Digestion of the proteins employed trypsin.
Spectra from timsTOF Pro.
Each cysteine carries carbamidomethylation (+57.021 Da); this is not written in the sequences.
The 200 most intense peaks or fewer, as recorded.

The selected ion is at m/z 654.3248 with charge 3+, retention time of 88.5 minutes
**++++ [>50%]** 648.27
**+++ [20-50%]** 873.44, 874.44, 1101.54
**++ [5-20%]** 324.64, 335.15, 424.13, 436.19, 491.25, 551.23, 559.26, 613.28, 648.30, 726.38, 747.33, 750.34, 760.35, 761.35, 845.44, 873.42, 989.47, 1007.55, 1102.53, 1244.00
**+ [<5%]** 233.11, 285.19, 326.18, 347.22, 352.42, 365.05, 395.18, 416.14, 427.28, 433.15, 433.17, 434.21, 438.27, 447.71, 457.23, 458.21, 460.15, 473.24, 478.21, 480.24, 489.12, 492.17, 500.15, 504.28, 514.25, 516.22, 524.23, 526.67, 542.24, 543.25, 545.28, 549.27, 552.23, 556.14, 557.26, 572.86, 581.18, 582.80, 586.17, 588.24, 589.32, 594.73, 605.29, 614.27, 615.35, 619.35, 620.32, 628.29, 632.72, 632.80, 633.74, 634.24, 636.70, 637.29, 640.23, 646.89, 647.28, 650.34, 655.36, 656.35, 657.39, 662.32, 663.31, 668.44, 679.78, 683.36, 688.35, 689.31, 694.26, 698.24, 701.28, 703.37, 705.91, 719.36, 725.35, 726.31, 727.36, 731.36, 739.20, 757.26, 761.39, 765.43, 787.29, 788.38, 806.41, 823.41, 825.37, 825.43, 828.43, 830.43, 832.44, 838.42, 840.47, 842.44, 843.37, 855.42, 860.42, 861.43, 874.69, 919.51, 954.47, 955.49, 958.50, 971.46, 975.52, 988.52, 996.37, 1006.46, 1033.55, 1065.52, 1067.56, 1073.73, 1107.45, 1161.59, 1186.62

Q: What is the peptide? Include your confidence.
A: FPLDSEALVELVPTDCR
Est. probability: 99%

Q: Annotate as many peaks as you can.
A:
* 648.27 = y5
* 873.44 = b8
* 1101.54 = b10
* 874.44 = b8 iso1
* 335.15 = y2
* 747.33 = y6
* 324.64 = y5²⁺
* 845.44 = a8
* 989.47 = y8
* 551.23 = y4
* 760.35 = b7
* 855.42 = b8-H2O
* 689.31 = b6
* 433.15 = y3-NH3
* 971.46 = y8-H2O
* 552.23 = y4 iso1
* 860.42 = y7
* 473.24 = b4

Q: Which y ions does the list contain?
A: y2, y4, y5, y6, y7 and y8.

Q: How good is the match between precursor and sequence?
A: Referenced to the computed m/z of 654.3277, the error is -4.4 ppm.

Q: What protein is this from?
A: Complement component 5 (c5, A0A8C9XJE4, Sander lucioperca), residues 1652 to 1668.